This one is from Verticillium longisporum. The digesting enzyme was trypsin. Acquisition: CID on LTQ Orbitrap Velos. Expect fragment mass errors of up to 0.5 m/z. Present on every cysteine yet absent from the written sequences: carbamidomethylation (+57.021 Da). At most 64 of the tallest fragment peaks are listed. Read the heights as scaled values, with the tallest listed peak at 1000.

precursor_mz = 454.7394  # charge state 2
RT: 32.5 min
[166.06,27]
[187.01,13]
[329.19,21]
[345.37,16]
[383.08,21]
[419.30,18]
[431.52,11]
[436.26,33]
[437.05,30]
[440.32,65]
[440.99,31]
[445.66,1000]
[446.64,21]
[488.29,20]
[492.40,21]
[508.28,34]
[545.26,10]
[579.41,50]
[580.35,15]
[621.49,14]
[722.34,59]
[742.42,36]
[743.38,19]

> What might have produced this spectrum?
ADTIDFVK
ID confidence: high

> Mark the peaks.
parent-18^2 = 445.66, y6 = 722.34, y4 = 508.28, b4-18 = 383.08, a5 = 488.29

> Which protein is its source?
alpha-galactosidase (BN1708_001584, A0A0G4L416), residues 177 to 184; it is shared, with other genes numbering 1.